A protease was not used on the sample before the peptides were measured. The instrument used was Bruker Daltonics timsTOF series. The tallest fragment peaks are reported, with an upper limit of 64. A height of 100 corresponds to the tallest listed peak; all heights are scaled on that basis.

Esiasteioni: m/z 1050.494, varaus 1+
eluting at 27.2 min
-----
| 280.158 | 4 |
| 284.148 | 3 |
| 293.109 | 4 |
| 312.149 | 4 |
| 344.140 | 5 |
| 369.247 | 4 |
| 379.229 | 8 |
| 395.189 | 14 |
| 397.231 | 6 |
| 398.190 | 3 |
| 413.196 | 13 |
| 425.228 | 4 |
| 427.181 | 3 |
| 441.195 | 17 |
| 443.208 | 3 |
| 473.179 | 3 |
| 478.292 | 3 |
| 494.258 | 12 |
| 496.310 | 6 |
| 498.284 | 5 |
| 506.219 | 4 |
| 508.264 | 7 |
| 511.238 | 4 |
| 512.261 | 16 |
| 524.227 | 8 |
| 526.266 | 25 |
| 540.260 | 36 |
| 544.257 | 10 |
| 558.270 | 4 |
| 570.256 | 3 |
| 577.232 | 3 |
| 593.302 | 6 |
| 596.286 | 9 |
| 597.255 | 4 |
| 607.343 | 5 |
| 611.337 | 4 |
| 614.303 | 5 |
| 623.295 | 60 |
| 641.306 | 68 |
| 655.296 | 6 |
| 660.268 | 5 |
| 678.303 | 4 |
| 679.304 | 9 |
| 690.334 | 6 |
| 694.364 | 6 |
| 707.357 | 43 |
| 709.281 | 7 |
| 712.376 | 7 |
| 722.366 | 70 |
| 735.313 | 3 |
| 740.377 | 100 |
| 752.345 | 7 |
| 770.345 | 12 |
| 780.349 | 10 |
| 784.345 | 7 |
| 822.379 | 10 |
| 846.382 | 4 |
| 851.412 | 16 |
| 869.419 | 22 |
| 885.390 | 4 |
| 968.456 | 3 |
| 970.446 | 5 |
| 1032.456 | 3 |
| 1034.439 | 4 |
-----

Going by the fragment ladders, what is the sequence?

The precursor ion (m/z 1050.494, charge 1+) has a neutral mass of 1049.487 Da.

Stepping through the y ions from the C-terminus, beginning from water plus a proton (19.018):
y? 511.238: +492.220 = residues left unassigned
y? 707.357: +196.119 = a gap that could be P + V
y? 822.379: +115.022 = D
From the last y ion to the intact peptide (MH+): 228.11 = a gap that could be D + L/I, or E + V

b series (read from the N-terminus; start 1.007, a proton):
b? 344.140: +343.133 = residues left unassigned
b? 441.195: +97.055 = P
b? 540.260: +99.065 = V
b? 641.306: +101.046 = T
b? 740.377: +99.071 = V
b? 869.419: +129.042 = E
Subtracting water and the last b ion from MH+: 163.06 = Y

The steps fix {228.11}DPVTVEY, where a mass stands for residues that they leave open.

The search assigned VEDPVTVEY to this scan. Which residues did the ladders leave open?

228.11: VE, 228.111 by calculation
Peptide mass: 1049.492 Da (calculated).

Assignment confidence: near certain, 99%
Fragment annotation:
740.377,b7
722.366,b7-H2O
641.306,b6
623.295,b6-H2O
707.357,y6
540.260,b5
869.419,b8
441.195,b4
512.261,a5
851.412,b8-H2O
413.196,a4
822.379,y7
712.376,a7
344.140,b3
511.238,y4
293.109,y2-H2O
312.149,int DPV